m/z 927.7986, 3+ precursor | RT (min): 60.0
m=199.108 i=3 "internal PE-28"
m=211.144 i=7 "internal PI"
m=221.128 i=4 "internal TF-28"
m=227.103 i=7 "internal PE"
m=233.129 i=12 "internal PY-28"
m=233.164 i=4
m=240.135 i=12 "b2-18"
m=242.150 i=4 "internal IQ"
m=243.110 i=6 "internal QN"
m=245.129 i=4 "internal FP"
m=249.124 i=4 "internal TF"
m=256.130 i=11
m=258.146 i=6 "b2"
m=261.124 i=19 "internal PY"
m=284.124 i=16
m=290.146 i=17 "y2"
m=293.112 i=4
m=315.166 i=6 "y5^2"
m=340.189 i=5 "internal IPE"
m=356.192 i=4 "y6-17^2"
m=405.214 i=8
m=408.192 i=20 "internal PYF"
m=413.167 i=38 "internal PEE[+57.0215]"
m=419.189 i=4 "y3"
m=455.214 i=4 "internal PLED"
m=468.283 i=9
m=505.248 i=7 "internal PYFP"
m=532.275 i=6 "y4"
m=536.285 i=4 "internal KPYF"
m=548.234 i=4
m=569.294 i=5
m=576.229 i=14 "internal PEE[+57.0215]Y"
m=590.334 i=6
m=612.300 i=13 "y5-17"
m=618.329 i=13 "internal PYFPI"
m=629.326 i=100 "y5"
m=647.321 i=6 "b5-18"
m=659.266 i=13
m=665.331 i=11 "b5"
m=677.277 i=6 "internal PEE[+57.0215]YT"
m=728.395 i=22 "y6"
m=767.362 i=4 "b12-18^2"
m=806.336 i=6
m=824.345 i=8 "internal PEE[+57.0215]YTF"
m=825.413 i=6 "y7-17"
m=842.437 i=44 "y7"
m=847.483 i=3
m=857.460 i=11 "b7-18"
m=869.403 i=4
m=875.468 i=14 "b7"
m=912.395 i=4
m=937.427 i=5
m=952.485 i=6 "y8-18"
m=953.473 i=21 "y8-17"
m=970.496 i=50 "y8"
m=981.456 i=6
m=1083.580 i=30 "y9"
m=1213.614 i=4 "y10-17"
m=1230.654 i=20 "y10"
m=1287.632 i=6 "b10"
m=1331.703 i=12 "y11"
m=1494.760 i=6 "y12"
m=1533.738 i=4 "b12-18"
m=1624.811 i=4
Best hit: EKPYFPIPEE[+57.0215]YTFIQNVPLEDR
Probability: 0.35
Competing matches: EKPYFPIPE[+57.0215]EYTFIQNVPLEDR (prob. 0.35)
The fragments leave the site open.
Neutral mass: 2780.374 Da

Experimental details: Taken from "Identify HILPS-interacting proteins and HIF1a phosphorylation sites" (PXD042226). The sample was obtained from Homo sapiens. Conditions of this sample: material: in vitro kinase reaction (recombinant GST-HIF1a); treatment: kinase: PLK1 K82R (kinase-dead control). Proteolysis: trypsin. Mass spectrometer Q Exactive, fragmentation HCD.